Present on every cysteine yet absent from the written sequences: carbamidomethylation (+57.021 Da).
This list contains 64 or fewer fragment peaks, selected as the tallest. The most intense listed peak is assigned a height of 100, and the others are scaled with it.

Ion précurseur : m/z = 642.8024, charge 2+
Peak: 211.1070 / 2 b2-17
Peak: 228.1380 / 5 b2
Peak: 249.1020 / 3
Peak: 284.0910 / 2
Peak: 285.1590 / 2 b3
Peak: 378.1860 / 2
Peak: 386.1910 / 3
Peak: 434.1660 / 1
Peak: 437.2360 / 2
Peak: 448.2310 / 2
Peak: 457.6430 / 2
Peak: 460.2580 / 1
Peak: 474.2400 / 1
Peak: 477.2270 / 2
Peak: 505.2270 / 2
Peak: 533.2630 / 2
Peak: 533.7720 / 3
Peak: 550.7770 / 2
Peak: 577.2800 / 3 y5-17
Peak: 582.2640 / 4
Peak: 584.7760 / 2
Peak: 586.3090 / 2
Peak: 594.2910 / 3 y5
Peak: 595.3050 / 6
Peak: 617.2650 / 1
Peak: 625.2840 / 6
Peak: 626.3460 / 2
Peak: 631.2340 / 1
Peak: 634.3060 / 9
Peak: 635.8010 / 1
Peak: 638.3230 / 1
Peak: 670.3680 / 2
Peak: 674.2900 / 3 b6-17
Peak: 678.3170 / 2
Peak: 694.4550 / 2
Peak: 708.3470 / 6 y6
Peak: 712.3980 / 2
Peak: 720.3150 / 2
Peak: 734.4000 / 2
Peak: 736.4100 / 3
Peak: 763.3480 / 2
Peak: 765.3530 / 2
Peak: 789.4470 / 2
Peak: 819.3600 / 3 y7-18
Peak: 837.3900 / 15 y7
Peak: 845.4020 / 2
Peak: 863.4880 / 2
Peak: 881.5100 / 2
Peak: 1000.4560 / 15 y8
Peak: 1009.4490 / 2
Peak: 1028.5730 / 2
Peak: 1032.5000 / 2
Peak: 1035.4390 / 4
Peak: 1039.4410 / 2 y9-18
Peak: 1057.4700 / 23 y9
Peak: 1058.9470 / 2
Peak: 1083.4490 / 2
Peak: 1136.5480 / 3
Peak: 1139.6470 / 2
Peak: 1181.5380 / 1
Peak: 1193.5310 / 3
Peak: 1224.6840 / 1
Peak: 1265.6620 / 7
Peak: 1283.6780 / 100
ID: NLGYENANSFR
Estimated probability: 0.99
Runners-up: none
Modified residues: none
Calculated monoisotopic mass: 1283.5895 Da
Error: +0.6 ppm
Share of listed intensity explained: 27%
Bond coverage: 5 of 10
Observed mass: 1283.590 Da
Cleavage: one end was not made by the enzyme

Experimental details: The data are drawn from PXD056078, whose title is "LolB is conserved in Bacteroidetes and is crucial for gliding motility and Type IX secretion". The origin of the sample is Flavobacterium johnsoniae. The proteins were cleaved with trypsin. Instrument of acquisition: timsTOF Pro.